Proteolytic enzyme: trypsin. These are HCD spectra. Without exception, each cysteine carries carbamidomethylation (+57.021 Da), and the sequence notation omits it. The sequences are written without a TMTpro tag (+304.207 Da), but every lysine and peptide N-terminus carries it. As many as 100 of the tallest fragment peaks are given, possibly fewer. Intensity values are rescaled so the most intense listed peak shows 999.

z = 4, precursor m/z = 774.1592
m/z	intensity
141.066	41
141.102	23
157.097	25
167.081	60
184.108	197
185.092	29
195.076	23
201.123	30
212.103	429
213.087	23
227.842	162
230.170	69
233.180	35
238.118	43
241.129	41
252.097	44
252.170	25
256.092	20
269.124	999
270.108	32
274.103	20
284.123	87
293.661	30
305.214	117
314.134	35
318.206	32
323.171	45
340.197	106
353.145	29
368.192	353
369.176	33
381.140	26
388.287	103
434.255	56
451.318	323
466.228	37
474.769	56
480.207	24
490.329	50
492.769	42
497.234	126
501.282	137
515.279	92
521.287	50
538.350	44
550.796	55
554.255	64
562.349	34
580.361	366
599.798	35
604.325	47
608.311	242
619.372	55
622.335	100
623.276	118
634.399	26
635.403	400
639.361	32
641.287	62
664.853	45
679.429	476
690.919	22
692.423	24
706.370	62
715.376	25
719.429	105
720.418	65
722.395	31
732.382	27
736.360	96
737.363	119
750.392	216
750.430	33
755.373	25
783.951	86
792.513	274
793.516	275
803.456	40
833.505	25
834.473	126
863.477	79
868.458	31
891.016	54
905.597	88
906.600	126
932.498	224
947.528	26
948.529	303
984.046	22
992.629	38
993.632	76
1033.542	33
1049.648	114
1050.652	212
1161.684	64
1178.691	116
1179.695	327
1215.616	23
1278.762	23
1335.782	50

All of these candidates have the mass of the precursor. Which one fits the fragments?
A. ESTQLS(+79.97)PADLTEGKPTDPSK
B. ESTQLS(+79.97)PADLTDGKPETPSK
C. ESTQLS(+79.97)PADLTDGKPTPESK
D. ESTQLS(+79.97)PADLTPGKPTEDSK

Choose A, ESTQLS(+79.97)PADLTEGKPTDPSK. The b and y ions that match come to 18 for A, 14 for B, 12 for C and 12 for D.

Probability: 99%
Assignments:
  451.318 y1
  538.350 y2
  635.403 y3
  318.206 y3(2+)
  750.430 y4
  948.529 y6
  474.769 y6(2+)
  690.919 y7(2+)
  719.429 y8(2+)
  783.951 y9(2+)
  834.473 y10(2+)
  891.016 y11(2+)
  984.046 y13(2+)
  434.255 b1
  521.287 b2
  622.335 b3
  750.392 b4
  863.477 b5
  604.325 b3-H2O
  732.382 b4-H2O
  932.498 b6-H3PO4
  1215.616 b9-H3PO4
  722.395 a4
  284.123 int. PAD
  314.134 int. PTD
  619.372 int. EGK
  720.418 int. TEGK
  305.214 intact tag